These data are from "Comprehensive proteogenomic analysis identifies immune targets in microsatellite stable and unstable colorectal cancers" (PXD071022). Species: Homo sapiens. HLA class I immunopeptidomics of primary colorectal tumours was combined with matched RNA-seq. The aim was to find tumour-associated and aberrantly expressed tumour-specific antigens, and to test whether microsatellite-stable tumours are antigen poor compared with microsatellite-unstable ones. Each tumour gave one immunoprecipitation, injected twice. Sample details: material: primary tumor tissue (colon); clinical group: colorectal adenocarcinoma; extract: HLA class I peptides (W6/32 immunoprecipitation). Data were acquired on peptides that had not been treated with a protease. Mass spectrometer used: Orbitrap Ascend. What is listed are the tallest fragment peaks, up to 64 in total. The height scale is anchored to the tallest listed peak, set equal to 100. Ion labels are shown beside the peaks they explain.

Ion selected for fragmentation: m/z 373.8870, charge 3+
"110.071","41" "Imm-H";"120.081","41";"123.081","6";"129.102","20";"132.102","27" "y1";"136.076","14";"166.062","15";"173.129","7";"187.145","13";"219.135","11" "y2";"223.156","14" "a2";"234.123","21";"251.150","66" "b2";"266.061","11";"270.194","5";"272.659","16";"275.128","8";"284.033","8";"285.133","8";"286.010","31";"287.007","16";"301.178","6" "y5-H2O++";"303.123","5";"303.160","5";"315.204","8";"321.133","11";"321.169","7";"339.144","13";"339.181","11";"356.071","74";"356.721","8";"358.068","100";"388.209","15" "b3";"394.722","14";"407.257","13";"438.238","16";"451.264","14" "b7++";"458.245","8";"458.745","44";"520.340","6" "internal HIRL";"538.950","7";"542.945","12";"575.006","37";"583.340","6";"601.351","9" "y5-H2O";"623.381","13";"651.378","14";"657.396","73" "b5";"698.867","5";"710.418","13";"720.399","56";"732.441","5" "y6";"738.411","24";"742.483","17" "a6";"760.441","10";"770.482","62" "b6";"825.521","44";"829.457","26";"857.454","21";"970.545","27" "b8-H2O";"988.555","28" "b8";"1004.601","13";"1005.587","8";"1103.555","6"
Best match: IHHIRLMSL
Certainty: near certain
PTMs: none
Formula: C50H86N16O11S
Monoisotopic mass: 1118.6383 Da
Error: +0.8 ppm
From protein: Bombesin receptor-activated protein C6orf89 (C6orf89, Q6UWU4)
Species: Homo sapiens
Neutral mass: 1118.639 Da